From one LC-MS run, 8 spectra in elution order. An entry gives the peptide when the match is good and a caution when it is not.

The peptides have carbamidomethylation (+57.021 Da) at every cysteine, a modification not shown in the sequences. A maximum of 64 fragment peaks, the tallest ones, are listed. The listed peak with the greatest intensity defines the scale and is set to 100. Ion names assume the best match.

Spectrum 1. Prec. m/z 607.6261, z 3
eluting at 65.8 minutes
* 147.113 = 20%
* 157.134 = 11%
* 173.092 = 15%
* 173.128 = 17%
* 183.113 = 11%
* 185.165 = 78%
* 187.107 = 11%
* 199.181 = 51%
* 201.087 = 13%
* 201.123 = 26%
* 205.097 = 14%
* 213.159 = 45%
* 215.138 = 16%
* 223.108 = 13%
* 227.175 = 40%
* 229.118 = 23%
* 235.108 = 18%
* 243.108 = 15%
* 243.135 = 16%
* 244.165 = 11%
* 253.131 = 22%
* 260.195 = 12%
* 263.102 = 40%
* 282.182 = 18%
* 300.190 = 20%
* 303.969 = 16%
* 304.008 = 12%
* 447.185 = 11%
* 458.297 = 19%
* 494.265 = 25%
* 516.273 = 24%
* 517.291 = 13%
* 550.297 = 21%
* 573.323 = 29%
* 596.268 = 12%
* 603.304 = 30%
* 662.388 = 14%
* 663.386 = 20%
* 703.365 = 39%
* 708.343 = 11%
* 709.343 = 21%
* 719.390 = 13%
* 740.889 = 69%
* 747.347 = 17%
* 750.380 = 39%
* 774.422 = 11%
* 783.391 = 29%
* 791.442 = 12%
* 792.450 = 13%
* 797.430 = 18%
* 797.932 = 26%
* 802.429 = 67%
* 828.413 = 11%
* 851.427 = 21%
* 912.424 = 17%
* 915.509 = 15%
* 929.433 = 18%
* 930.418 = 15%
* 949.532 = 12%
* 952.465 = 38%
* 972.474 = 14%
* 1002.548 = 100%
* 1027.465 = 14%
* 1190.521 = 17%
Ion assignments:
- 783.391: y7
- 912.424: y8 +E
- 1027.465: y9 +D
- 1190.521: y10 +Y
- 747.347: y13²⁺ +GFV
- 229.118: b2 +ID
- 719.390: y7-CH4SO
- 201.123: a2
- 300.190: a3
Candidate sequences:
* IDVGFVYDEPGHAVM(ox)R, very likely
Precursor error: +0.1 ppm
Matched intensity: 12%
Protein's organism: Bos taurus
Order not fixed by the main ion series: I1-D2, G4-V6, P10-R16
Likely co-fragmented peptide: LVSIVADQLEK (2+, m/z 607.85): y1 147.113, b2 213.159, y6 703.365, y7 802.429, y8 915.509, y9 1002.548

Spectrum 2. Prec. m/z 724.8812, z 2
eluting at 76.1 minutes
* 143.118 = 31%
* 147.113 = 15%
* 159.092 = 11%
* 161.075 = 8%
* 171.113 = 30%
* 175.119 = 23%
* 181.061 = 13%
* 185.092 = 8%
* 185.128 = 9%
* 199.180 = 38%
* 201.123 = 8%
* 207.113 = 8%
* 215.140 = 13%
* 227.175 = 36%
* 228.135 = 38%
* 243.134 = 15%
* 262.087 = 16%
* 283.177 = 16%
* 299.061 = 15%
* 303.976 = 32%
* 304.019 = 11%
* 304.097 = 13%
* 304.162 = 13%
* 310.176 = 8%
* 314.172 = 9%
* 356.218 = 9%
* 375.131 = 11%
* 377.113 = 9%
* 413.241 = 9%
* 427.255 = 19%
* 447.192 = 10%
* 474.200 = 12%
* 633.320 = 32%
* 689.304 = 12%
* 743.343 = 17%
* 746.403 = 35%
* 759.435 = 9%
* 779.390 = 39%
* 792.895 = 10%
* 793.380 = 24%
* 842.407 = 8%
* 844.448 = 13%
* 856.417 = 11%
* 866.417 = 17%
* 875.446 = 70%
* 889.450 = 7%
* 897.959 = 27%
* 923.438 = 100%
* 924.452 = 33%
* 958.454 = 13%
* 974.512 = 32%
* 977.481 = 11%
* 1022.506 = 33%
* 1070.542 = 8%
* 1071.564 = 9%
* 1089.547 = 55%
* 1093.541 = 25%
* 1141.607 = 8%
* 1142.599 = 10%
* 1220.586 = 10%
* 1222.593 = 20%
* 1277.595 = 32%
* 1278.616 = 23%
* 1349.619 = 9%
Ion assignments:
- 175.119: y1 +R
- 779.390: y6
- 866.417: y7 +S
- 923.438: y8 +G
- 1022.506: y9 +V
- 1093.541: y10 +A
- 1222.593: y11 +E
- 227.175: b2 +LL
- 356.218: b3 +E
- 427.255: b4 +A
- 199.180: a2
- 314.172: LEA internal
- 413.241: LEAV internal
Candidate sequences:
* LLEAVGSPACYLR, near certain
Precursor error: -1.0 ppm
Matched intensity: 29%
Protein's organism: Bos taurus
Order not fixed by the main ion series: P8-L12
Likely co-fragmented peptide: VAGMDVELTVEER (2+, m/z 724.36): b2 171.113, b3 228.135, y2 304.162, b5 474.200, y5 633.320, y6 746.403, y7 875.446, y8 974.512, y9 1089.547, y10 1220.586, y11 1277.595

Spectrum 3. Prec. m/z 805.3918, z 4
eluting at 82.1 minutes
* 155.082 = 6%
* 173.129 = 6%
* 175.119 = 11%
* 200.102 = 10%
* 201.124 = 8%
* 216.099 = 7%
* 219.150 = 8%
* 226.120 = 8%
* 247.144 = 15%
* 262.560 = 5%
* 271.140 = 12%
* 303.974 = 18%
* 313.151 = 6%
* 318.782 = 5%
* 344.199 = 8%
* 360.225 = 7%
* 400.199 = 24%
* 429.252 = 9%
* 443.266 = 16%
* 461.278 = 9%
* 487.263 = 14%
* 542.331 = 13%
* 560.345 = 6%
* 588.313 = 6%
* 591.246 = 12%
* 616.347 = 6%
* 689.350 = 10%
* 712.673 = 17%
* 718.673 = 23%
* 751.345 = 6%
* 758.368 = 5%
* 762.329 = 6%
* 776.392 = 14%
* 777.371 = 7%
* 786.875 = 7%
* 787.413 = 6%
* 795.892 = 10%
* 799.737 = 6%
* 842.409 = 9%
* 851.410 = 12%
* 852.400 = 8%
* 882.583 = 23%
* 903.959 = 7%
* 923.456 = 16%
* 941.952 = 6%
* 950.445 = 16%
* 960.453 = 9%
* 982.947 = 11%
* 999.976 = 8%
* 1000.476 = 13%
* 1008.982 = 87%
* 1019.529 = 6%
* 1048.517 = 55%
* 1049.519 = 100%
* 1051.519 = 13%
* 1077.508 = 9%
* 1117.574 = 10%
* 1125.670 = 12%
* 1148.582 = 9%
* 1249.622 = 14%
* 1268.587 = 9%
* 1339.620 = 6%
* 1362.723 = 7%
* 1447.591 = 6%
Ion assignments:
- 175.119: y1 +R
- 487.263: y5
- 588.313: y6 +T
- 689.350: y7 +T
- 776.392: y8 +S
- 923.456: y9 +F
- 201.124: b2 +TV
- 758.368: y8-H2O
- 1019.529: y10-NH3
- 173.129: a2
Candidate sequences:
* TVPISDAAQLPHDYCTTPGGTLFSTTPGGTR, toss-up

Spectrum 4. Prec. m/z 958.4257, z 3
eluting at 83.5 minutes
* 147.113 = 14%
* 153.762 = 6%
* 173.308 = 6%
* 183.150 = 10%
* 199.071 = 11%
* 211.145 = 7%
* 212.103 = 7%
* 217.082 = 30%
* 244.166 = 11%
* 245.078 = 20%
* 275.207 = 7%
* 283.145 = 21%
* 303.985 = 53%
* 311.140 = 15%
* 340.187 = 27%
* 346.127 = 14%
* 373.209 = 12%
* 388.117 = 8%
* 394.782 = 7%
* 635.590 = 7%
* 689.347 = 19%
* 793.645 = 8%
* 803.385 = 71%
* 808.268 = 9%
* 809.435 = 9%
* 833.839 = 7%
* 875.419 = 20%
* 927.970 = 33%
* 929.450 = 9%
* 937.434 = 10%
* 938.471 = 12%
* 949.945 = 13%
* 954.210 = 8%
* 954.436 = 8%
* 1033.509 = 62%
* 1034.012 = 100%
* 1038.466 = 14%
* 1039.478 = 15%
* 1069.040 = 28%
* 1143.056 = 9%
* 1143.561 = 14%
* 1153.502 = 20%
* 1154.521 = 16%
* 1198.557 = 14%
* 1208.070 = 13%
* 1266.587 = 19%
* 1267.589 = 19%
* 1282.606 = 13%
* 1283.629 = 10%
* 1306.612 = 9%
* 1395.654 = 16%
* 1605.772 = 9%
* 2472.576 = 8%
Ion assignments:
- 147.113: y1 +K
- 275.207: y2 +K
- 809.435: y6
- 938.471: y7 +E
- 1282.606: y10 +TDQ
- 927.970: y15²⁺
- 1033.509: y17²⁺ +PN
- 1069.040: y18²⁺ +A
- 245.078: b2 +DE
- 808.268: b7
- 689.347: y11-H2O²⁺
- 1198.557: y20-NH3²⁺
- 1306.612: y22-NH3²⁺
- 217.082: a2
- 346.127: ESE internal
- 1034.012: y17²⁺ iso1
Candidate sequences:
* DESEEM(ox)APNPFSQLTDQELEEYKK, very likely
Precursor error: -1.5 ppm
Matched intensity: 42%
Protein's organism: Bos taurus
Order not fixed by the main ion series: D1-E2, S3-M6, P8-N9, P10-L14, T15-Q17, L19-Y22

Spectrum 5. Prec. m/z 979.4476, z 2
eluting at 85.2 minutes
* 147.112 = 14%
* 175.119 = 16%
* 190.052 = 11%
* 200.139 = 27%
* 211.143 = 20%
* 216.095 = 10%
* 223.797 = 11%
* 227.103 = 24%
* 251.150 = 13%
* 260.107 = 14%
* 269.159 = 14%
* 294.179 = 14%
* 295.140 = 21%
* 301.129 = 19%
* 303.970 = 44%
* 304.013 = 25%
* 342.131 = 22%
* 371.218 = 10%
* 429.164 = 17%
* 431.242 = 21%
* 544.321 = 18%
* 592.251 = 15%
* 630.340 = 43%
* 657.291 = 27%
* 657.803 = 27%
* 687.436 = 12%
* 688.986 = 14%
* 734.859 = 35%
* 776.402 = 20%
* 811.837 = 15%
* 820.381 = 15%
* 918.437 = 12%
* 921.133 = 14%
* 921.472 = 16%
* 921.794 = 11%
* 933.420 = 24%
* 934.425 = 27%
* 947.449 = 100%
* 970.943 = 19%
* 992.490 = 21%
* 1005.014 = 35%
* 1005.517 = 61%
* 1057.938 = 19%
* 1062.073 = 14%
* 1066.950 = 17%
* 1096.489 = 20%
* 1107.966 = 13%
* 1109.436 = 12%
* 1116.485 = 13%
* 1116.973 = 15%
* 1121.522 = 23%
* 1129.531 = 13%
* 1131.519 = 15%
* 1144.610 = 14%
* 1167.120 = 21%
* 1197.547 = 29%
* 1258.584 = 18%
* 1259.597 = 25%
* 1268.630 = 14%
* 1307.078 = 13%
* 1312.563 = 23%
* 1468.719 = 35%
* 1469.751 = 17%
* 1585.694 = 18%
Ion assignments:
- 175.119: y1 +R
- 776.402: y7
- 992.490: y9 +TD
- 1121.522: y10 +E
- 1258.584: y11 +H
- 1468.719: y13 +PL
- 734.859: y13²⁺
- 190.052: b1 +(ac)-M(ox)
- 947.449: prec-CH4SO²⁺
- 970.943: prec-NH3²⁺
- 1259.597: y11 iso1
Candidate sequences:
* (ac)-M(ox)WNPLHETDSASVAWR, very likely
Precursor error: +0.9 ppm
Matched intensity: 24%
Protein's organism: Bos taurus
Order not fixed by the main ion series: W2-N3, P4-L5, T8-D9, S10-W15

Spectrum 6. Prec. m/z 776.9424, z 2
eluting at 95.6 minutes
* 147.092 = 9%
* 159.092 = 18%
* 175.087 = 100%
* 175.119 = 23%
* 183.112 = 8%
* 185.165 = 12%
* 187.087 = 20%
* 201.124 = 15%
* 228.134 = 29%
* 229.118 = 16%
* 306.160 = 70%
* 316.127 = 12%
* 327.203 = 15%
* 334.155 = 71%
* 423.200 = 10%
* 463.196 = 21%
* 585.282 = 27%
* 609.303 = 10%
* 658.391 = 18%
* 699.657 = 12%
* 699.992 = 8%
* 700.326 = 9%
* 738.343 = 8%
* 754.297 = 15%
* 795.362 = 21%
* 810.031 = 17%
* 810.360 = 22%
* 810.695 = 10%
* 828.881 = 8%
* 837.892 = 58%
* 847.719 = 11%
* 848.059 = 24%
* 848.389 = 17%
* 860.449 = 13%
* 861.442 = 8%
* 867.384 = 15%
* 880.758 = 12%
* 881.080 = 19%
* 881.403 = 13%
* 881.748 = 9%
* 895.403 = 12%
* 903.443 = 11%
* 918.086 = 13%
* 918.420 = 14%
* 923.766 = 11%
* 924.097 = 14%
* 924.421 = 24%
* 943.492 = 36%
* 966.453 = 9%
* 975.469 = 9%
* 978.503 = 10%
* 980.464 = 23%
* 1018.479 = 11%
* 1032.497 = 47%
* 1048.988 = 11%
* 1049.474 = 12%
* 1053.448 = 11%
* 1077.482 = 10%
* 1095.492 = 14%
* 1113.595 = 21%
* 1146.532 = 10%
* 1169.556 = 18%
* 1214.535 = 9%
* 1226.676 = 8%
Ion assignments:
- 943.492: y8
- 1113.595: y10 +GI
- 1226.676: y11 +I
- 228.134: b2 +LN
- 327.203: b3 +V
- 978.503: b9-H2O
Candidate sequences:
* LNVIGIPCEIISPK, very likely
Precursor error: +0.5 ppm
Matched intensity: 10%
Protein's organism: Bos taurus
Order not fixed by the main ion series: L1-N2, G5-I6, P7-K14
Likely co-fragmented peptide: FWEVISDEHGIDPTGSYHGDSDLQLER (4+, m/z 776.36): y1 175.119, b2 334.155, b3 463.196, y5 658.391, y7 860.449, y8 975.469, y9 1032.497, y10 1169.556

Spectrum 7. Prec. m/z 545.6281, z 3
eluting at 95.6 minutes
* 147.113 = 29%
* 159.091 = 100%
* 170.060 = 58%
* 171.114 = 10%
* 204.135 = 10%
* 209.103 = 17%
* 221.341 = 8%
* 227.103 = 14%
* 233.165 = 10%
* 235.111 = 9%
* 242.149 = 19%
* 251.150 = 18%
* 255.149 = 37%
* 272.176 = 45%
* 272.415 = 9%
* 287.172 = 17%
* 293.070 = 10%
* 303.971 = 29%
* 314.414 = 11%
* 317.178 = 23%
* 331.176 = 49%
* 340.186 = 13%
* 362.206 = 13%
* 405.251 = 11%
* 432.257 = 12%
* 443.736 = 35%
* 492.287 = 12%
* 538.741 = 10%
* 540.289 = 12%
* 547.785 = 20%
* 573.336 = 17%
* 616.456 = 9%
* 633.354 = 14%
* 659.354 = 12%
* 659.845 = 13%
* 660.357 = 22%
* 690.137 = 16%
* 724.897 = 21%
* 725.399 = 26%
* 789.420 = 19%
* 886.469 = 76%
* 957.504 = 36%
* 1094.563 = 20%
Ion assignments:
- 147.113: y1 +K
- 432.257: y3 +WV
- 789.420: y6 +EID
- 886.469: y7 +P
- 443.736: y7²⁺
- 957.504: y8 +A
- 1094.563: y9 +H
- 547.785: y9²⁺
- 724.897: y12²⁺ +LQL
- 659.354: y11-H2O²⁺
- 659.845: y11-NH3²⁺
- 660.357: b5-H2O
- 331.176: b5-NH3²⁺
- 272.176: a2
- 209.103: HA internal
- 227.103: PE internal
- 242.149: LQ internal
- 251.150: LH internal
- 340.186: PEI internal
- 159.091: imm. W
- 725.399: y12²⁺ iso1
Candidate sequences:
* WLQLHAPEIDWVK, near certain
Precursor error: +0.5 ppm
Matched intensity: 63%
Protein's organism: Bos taurus
Order not fixed by the main ion series: L2-L4, E8-D10, W11-V12

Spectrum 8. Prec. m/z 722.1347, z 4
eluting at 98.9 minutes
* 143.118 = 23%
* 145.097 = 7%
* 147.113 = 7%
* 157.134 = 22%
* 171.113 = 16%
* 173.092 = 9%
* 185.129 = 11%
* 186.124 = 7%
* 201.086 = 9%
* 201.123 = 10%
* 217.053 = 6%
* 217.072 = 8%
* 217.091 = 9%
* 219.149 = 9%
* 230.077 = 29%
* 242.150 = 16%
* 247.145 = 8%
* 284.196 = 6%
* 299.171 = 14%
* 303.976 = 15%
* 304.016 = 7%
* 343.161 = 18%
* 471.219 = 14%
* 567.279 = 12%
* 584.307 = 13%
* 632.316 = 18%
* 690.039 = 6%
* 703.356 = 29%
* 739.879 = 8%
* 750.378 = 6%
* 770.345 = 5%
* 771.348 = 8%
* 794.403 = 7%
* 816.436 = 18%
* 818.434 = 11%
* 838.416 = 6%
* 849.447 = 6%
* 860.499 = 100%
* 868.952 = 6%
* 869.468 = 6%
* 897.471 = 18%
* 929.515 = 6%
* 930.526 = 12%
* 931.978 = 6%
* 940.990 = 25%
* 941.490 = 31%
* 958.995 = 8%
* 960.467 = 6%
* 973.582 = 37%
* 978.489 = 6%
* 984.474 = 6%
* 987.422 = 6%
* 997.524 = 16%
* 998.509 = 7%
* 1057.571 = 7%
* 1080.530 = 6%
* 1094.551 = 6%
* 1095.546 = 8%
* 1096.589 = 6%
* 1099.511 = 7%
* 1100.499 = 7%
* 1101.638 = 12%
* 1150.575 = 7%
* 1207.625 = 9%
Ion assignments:
- 147.113: y1 +K
- 632.316: y6
- 703.356: y7 +A
- 816.436: y8 +I
- 929.515: y9 +L
- 1057.571: y10 +Q
- 185.129: b2 +AI
- 299.171: b3 +N
- 1096.589: b10
- 201.123: y2-NH3
- 794.403: y15-H2O²⁺
- 157.134: a2
Candidate sequences:
* AINVQEEKIAALQSFADQLIAGGHYAK, very likely
Precursor error: +0.5 ppm
Matched intensity: 19%
Protein's organism: Bos taurus
Order not fixed by the main ion series: A1-I2, V4-A10, A11-D17, G22-A26

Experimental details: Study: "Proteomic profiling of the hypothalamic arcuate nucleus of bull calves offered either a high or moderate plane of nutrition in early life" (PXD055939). The material is from Bos taurus. The study asks how a high versus moderate plane of nutrition from 2 to 12 weeks of age affects the proteome of the hypothalamic arcuate nucleus in dairy bull calves, in the context of earlier reproductive development. Arcuate nucleus tissue was collected at 12 weeks of age from calves in both diet groups and analysed by label-free proteomics, alongside miRNA and mRNA sequencing. Recorded for this sample: material: hypothalamic arcuate nucleus. Proteins were cut into peptides with trypsin. Mass spectrometer: Q Exactive HF. Fragmentation method: HCD.